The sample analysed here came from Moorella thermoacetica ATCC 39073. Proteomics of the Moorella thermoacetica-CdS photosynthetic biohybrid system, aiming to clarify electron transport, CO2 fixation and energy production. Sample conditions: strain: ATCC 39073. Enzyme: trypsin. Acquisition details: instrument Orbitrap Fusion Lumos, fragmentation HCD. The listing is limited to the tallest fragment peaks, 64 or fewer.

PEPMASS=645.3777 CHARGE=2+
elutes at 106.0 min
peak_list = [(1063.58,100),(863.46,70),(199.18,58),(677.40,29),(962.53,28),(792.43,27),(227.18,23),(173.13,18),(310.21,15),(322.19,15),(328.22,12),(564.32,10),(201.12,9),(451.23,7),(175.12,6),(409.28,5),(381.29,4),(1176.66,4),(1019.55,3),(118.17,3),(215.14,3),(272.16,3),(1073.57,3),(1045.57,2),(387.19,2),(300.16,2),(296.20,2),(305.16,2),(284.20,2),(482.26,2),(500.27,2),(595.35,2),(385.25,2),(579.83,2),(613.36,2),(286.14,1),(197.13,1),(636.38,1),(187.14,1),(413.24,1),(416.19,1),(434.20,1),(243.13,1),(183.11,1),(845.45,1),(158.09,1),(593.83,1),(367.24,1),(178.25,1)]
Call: LITVADLIEFR
Chance of being right: 0.99
Other possibilities: nothing close
Chemical formula: C60H100N14O17 | Calculated mass: 1288.7391 Da | Backbone bonds with an ion: 10 of 10 | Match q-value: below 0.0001 | Measured neutral mass: 1288.741 Da
Fragment annotation:
  175.12 y1
  322.19 y2
  451.23 y3
  564.32 y4
  677.40 y5
  792.43 y6
  863.46 y7
  962.53 y8
  1063.58 y9
  1176.66 y10
  227.18 b2
  328.22 b3
  613.36 b6
  158.09 y1-NH3
  305.16 y2-NH3
  434.20 y3-NH3
  845.45 y7-H2O
  1045.57 y9-H2O
  579.83 y10-H2O++
  310.21 b3-H2O
  409.28 b4-H2O
  595.35 b6-H2O
  199.18 a2
  636.38 parent-H2O++
  173.13 TV-CO internal
  183.11 TV-H2O internal
  187.14 IT-CO internal
  197.13 IT-H2O internal
  201.12 TV internal
  215.14 IT internal
  243.13 IE internal
  272.16 TVA internal
  286.14 VAD internal
  300.16 ADL internal
  385.25 ITVA internal
  387.19 TVAD internal
  413.24 ADLI internal